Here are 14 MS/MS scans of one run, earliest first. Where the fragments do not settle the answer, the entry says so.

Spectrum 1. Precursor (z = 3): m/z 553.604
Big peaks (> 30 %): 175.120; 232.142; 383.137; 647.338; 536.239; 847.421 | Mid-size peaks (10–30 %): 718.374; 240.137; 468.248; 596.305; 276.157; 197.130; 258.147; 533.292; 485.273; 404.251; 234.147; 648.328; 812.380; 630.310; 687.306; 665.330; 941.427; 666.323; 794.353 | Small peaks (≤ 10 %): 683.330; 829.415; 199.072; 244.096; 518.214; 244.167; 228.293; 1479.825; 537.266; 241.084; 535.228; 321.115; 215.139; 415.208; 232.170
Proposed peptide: (-18.01)-EIKDQSEEANEKEK - 75%
Ions assigned:
y2: 276.157
y3: 404.251
y4: 533.292
y5: 647.338
y6: 718.374
y7: 847.421
b4: 468.248
b5: 596.305
b6: 683.330
b7: 812.380
b8: 941.427
y2-18: 258.147
y5-17: 630.310
y7-18: 829.415
y7-18^2+: 415.208
b6-18: 665.330
b7-18: 794.353
a2: 197.130
int(IKDQ): 485.273

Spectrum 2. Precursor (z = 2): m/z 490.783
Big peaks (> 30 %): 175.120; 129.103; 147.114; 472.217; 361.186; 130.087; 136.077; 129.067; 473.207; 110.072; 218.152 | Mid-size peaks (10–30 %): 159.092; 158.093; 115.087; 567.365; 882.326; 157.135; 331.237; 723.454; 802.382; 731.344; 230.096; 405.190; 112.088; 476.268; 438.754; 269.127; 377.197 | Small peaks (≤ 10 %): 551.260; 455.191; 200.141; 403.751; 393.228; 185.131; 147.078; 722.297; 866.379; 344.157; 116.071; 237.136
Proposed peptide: SST(-18.01)GVHVIAK - 80%
Ions assigned:
y1: 147.114
y2: 218.152
y3: 331.237
y5: 567.365
y7: 723.454
y8^2+: 403.751
b6: 551.260
y1-18: 129.103
y1-17: 130.087
y2-18: 200.141
y9-17^2+: 438.754
a2: 147.078
int(T(-18.01)GVH): 377.197
int(GVHV): 393.228
imm. H: 110.072

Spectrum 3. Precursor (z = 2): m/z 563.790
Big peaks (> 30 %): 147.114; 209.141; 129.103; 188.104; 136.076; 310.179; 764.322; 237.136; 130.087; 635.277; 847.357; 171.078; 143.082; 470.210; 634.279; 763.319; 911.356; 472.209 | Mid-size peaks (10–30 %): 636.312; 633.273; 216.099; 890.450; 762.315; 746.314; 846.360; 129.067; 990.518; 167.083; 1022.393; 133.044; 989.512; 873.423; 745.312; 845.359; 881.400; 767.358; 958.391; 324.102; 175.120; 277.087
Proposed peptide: HVQDK(+27.99)MNVK - 90%
Modified residues: formylation on K5; Formula: C47H79N15O15S; Cleavages seen: 6 of 8
Ions assigned:
y1: 147.114
y7: 890.450
y8: 989.512
b2: 237.136
b5: 636.312
b6: 767.358
b7: 881.400
y1-18: 129.103
y1-17: 130.087
y7-17: 873.423
a2: 209.141
y8 M+1: 990.518

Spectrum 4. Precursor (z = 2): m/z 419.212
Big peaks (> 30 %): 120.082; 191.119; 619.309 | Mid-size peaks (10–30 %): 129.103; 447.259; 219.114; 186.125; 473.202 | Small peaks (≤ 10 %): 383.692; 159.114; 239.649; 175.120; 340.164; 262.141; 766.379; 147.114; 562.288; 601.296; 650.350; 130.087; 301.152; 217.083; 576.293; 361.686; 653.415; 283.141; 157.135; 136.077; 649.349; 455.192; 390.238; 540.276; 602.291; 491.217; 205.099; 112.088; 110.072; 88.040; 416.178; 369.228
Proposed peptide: AFGDGKDK - 99%
Modified residues: none; Formula: C36H56N10O13; Cleavages seen: 7 of 7; Peptide ends: one end was not made by the enzyme
Ions assigned:
y1: 147.114
y2: 262.141
y3: 390.238
y4: 447.259
y5: 562.288
y6: 619.309
y7: 766.379
y7^2+: 383.692
b2: 219.114
y1-18: 129.103
y1-17: 130.087
y6-18: 601.296
y6-18^2+: 301.152
a2: 191.119
int(GK): 186.125
int(FG): 205.099
int(DGKD): 416.178
imm. D: 88.040
imm. F: 120.082

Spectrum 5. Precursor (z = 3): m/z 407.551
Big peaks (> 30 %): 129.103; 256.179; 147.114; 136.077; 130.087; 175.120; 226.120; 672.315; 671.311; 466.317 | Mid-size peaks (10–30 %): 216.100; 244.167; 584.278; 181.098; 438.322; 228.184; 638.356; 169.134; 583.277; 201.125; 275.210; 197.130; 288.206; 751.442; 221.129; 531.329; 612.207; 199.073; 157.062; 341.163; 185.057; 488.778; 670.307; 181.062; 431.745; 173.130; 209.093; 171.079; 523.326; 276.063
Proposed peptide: NEPQIDTFKK at M+1 - 99%
Modified residues: none; Formula: C54H86N14O18; Cleavages seen: 6 of 9
Ions assigned:
y1: 147.114
y2: 275.210
y4: 523.326
y5: 638.356
y6: 751.442
y8^2+: 488.778
y1-18: 129.103
y1-17: 130.087
y7-17^2+: 431.745
a2: 216.100

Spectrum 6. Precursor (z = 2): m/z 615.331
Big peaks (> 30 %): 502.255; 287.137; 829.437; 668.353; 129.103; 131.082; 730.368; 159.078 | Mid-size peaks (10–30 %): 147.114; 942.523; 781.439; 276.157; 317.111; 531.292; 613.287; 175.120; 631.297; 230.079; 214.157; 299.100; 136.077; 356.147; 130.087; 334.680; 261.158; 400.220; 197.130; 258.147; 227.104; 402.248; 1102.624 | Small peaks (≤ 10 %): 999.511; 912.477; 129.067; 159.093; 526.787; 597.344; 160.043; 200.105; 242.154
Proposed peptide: SAQIVVEPEEK at M+1 - 99%
Modified residues: none; Formula: C53H89N13O20; Cleavages seen: 8 of 10
Ions assigned:
y1: 147.114
y2: 276.157
y4: 502.255
y5: 631.297
y6: 730.368
y7: 829.437
y8: 942.523
b2: 159.078
b3: 287.137
b4: 400.220
y1-18: 129.103
y1-17: 130.087
y2-18: 258.147
y5-18: 613.287
y9-18^2+: 526.787
a2: 131.082
int(AQ): 200.105
int(EP): 227.104
int(EPE): 356.147

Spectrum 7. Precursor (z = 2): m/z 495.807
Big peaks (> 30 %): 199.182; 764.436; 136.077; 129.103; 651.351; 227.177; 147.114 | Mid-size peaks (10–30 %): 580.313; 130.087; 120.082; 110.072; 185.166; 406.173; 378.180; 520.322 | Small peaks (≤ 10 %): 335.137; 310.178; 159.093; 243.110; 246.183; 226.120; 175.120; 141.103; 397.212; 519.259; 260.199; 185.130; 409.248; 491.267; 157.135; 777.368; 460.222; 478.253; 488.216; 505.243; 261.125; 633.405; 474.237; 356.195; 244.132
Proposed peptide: DKILPYLK at M+1 - 90%
Modified residues: none; Formula: C48H80N10O12; Cleavages seen: 5 of 7
Ions assigned:
y1: 147.114
y2: 260.199
y4: 520.322
y5: 633.405
b2: 244.132
y1-18: 129.103
y1-17: 130.087
b2-18: 226.120
imm. Y: 136.077

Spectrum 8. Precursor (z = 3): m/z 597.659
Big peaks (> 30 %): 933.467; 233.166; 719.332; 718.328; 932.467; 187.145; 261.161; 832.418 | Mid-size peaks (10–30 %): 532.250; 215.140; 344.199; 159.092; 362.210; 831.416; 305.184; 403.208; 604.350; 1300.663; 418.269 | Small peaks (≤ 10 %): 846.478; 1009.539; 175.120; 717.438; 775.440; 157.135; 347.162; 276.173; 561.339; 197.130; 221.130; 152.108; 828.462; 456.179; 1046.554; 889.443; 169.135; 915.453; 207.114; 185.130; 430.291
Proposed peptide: LTFKPDQDQLWLGTK at M+1 - 99%
Modified residues: none; Formula: C83H128N20O24; Cleavages seen: 7 of 14
Ions assigned:
y3: 305.184
y4: 418.269
y5: 604.350
y6: 717.438
y11: 1300.663
b2: 215.140
b3: 362.210
y7-17: 828.462
b2-18: 197.130
b3-18: 344.199
a2: 187.145
int(PDQD): 456.179
imm. W: 159.092

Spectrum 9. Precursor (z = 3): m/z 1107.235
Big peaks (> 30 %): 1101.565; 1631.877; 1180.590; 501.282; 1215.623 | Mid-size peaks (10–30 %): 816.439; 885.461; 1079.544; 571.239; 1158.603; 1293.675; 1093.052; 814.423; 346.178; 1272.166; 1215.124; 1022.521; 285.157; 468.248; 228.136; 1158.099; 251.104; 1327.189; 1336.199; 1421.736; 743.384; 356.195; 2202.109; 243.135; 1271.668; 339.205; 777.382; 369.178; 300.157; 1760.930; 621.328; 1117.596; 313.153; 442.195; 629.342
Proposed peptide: YSLEGVQINLPNTEEPLQITGHAANQPQTR at M+1 - 90%
Modified residues: none; Formula: C143H228N42O49; Cleavages seen: 17 of 29
Ions assigned:
y4: 501.282
y5: 629.342
y6: 743.384
y7: 814.423
y8: 885.461
y9: 1022.521
y10: 1079.544
y11: 1180.590
y12: 1293.675
y13: 1421.736
y15: 1631.877
y15^2+: 816.439
y16: 1760.930
y20: 2202.109
y20^2+: 1101.565
y21^2+: 1158.099
y22^2+: 1215.124
y23^2+: 1271.668
b2: 251.104
b7: 777.382
b10: 1117.596
y20-17^2+: 1093.052
y24-17^2+: 1327.189
b3-18: 346.178
int(VQ): 228.136
int(LE): 243.135
int(GVQ): 285.157
int(LEG): 300.157
int(PNT): 313.153
int(PLQ): 339.205
int(QIN): 356.195
int(PNTE): 442.195
int(EPLQ): 468.248
int(PNTEE): 571.239
y21^2+ M+1: 1158.603
y22^2+ M+1: 1215.623
y23^2+ M+1: 1272.166

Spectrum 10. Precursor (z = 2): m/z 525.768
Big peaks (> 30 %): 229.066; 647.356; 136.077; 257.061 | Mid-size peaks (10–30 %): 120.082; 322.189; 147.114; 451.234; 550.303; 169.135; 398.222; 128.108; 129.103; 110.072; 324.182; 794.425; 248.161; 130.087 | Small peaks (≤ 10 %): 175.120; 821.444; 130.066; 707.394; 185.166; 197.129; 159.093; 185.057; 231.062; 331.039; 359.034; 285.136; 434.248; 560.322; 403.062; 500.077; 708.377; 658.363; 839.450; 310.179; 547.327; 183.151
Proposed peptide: DDIFHLYK - 85%
Modified residues: none; Formula: C50H71N11O14; Cleavages seen: 5 of 7; Peptide ends: one end was not made by the enzyme
Ions assigned:
y1: 147.114
y2: 310.179
y4: 560.322
y5: 707.394
b2: 231.062
y1-18: 129.103
y1-17: 130.087
int(IFH): 398.222
imm. H: 110.072
imm. F: 120.082
imm. Y: 136.077

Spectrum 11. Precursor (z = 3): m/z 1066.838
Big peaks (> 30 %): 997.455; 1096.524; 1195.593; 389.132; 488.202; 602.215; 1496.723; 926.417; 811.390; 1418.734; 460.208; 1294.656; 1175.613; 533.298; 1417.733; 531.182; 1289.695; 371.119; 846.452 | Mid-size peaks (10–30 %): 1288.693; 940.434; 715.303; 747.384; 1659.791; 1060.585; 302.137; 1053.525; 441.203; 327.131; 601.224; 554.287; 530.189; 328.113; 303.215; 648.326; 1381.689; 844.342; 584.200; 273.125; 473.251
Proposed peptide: ADSDVPNDILEEQLYN(+0.98)SVVVADYDSAVEK - 90%
Modified residues: deamidation on N16; Formula: C138H212N32O55; Cleavages seen: 13 of 28
Ions assigned:
y5: 533.298
y6: 648.326
y7: 811.390
y8: 926.417
y9: 997.455
y10: 1096.524
y11: 1195.593
y12: 1294.656
y13: 1381.689
y14: 1496.723
y15: 1659.791
b4: 389.132
b5: 488.202
b4-18: 371.119
a5: 460.208
int(SDV): 302.137
int(PND): 327.131

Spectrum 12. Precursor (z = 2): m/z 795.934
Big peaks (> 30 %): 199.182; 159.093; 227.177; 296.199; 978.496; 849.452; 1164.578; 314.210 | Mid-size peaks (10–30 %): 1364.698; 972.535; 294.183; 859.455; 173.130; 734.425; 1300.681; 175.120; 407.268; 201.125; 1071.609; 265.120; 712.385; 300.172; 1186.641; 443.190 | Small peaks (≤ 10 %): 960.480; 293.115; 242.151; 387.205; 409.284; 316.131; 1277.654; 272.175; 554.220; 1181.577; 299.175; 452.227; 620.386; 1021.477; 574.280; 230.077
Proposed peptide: LISLWEN(+0.98)NNVIFK - 95%
Modified residues: deamidation on N7; Formula: C75H115N17O21; Cleavages seen: 9 of 12
Ions assigned:
y2: 294.183
y3: 407.268
y5: 620.386
y6: 734.425
y7: 849.452
y8: 978.496
y9: 1164.578
y10: 1277.654
y11: 1364.698
b2: 227.177
b3: 314.210
y8-18: 960.480
y9-17^2+: 574.280
b3-18: 296.199
b4-18: 409.284
a2: 199.182
int(IS-28): 173.130
int(IS): 201.125
int(N(+0.98)N): 230.077
int(LW): 300.172
int(WE): 316.131
int(SLW): 387.205
int(N(+0.98)NNV): 443.190
imm. W: 159.093

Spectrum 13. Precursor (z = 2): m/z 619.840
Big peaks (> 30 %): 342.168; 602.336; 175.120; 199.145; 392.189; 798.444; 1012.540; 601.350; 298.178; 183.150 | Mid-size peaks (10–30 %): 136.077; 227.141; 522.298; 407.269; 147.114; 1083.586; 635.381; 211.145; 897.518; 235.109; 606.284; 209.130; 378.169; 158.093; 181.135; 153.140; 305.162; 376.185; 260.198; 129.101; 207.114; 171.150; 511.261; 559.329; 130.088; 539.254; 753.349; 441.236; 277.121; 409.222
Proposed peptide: (+42.01)-LADVYLDFIK - 85%
Modified residues: acetylation on the N-terminus; Formula: C60H91N11O17; Cleavages seen: 9 of 9
Ions assigned:
y1: 147.114
y2: 260.198
y3: 407.269
y4: 522.298
y5: 635.381
y6: 798.444
y7: 897.518
y8: 1012.540
y9: 1083.586
b2: 227.141
b3: 342.168
b4: 441.236
y1-17: 130.088
b2-18: 209.130
a2: 199.145
int(DVY): 378.169
int(YLDF): 539.254
imm. Y: 136.077

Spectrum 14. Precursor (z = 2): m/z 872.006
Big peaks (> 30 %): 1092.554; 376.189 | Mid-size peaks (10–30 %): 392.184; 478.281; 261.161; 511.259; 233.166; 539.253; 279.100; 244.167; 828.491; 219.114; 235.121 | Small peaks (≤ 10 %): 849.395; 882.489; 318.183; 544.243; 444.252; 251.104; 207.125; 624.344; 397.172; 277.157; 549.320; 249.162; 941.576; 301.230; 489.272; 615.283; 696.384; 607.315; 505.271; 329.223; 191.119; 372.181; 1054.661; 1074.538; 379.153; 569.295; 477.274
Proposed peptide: AFVLEEILPTLAADLK - 65%
Ions assigned:
y8: 828.491
y9: 941.576
y10: 1054.661
b2: 219.114
b3: 318.183
a2: 191.119

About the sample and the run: The sample derives from Bombyx mori. The proteins had been digested by trypsin. Recorded with HCD fragmentation (instrument: Orbitrap Exploris 480).